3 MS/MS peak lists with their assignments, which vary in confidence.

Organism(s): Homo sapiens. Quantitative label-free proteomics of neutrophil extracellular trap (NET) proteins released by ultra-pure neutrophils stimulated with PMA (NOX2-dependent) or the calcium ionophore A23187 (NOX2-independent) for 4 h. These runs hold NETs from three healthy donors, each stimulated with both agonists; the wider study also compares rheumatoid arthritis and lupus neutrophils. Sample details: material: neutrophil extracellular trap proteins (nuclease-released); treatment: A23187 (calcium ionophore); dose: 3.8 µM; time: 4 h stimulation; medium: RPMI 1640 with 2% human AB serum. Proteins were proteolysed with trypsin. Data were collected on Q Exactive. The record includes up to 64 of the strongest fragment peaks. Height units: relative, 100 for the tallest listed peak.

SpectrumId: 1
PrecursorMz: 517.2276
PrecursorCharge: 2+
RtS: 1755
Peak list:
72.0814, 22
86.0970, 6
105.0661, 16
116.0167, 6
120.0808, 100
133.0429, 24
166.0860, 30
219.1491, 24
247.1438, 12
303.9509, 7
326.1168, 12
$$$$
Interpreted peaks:
166.0860	y1 +F
326.1168	y2 +C(cam)
247.1438	b2 +FV
219.1491	a2
72.0814	imm V
120.0808	imm F
133.0429	imm C(cam)
Leading candidate: FVMTAASC(cam)F - 65%

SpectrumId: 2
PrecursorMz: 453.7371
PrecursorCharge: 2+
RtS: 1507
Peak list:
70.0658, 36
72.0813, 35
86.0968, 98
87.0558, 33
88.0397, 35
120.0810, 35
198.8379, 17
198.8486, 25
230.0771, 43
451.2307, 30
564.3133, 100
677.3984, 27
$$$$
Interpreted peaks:
451.2307	y3 +EFR
564.3133	y4 +I
677.3984	y5 +L
230.0771	b2 +ND
87.0558	a1
86.0968	imm L/I
88.0397	imm D
120.0810	imm F
Leading candidate: NDLIEFR - 95%

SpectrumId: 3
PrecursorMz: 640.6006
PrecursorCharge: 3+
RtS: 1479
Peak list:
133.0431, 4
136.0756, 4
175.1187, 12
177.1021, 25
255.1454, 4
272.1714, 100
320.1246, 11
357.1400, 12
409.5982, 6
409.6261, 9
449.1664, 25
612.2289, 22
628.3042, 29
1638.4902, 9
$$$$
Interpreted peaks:
175.1187	y1 +R
272.1714	y2 +P
628.3042	y6
320.1246	b2 +(cam)-FD
449.1664	b3 +E
612.2289	b4 +Y
255.1454	y2-NH3
177.1021	a1
357.1400	internal PGSD
133.0431	imm C(cam)
136.0756	imm Y
Leading candidate: (cam)-FDEYFSQSC(cam)APGSDPR - 40%